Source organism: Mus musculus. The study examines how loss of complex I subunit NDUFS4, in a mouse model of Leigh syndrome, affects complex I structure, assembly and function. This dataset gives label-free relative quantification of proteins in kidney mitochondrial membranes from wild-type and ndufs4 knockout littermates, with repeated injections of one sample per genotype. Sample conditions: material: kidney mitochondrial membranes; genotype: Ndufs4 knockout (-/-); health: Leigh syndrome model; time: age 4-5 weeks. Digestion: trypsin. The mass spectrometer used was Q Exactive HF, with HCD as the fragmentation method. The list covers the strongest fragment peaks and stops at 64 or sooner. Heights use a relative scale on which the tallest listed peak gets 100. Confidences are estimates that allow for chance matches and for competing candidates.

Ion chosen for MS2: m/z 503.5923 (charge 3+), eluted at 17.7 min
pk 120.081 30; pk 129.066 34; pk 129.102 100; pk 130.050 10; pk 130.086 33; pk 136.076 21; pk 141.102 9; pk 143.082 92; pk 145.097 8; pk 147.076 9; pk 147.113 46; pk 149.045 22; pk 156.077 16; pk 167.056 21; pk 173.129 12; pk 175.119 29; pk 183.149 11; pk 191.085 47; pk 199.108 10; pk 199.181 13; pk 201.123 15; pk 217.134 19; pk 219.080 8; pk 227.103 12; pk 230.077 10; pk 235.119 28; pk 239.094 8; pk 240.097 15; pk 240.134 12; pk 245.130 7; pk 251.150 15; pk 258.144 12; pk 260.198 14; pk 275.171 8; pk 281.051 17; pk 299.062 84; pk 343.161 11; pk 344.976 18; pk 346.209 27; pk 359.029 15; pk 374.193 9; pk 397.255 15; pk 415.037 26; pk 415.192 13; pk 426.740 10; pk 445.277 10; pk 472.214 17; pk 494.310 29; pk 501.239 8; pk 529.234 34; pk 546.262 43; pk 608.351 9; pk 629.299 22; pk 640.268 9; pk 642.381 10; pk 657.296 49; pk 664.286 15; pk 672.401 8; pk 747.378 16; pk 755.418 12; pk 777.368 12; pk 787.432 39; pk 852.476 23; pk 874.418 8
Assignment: REEGGQPFNPHLK (99%)
Modifications: none
Formula: C66H101N21O20
Calculated monoisotopic mass: 1507.7532 Da
Error: +1.3 ppm
Bonds covered: 10 of 12
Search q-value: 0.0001
Species: Mus musculus
Cleavage: one end was not made by the enzyme
Interpreted peaks: y1+ at 147.113, y2+ at 260.198, y3+ at 397.255, y4+ at 494.310, y5+ at 608.351, y6+ at 755.418, y7+ at 852.476, y7++ at 426.740, b3+ at 415.192, b4+ at 472.214, b5+ at 529.234, b6+ at 657.296, y1-H2O+ at 129.102, y1-NH3+ at 130.086, b6-NH3+ at 640.268, a5+ at 501.239, a6+ at 629.299, immonium F at 120.081